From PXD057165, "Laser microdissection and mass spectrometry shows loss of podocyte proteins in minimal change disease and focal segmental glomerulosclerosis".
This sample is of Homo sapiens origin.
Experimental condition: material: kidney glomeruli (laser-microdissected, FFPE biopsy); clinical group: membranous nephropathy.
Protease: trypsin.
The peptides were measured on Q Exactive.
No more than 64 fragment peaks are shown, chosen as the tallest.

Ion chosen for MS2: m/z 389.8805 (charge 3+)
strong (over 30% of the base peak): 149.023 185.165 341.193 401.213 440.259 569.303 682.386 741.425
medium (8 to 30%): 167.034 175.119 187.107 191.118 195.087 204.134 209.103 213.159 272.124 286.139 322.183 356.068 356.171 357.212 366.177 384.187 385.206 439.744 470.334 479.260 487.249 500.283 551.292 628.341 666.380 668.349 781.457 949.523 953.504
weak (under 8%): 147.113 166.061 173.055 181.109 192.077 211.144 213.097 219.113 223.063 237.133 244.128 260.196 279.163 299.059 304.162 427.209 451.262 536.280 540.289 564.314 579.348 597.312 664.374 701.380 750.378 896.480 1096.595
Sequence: AFAHLQVPER
Probability: 0.99
Molecular formula: C53H82N16O14
Precursor error: +0.0 ppm
Share of listed intensity explained: 25%
Protein match: Basement membrane-specific heparan sulfate proteoglycan core protein (HSPG2, P98160)
Peak identities: y1 = 175.119 | a2 = 191.118 | b2 = 219.113 | y2 = 304.162 | int(FAH) = 356.171 | y3-NH3 = 384.187 | y3 = 401.213 | b4 = 427.209 | y7^2 = 439.744 | y4 = 500.283 | b5 = 540.289 | y5 = 628.341 | b6 = 668.349 | y6 = 741.425 | y8 = 949.523 | y9 = 1096.595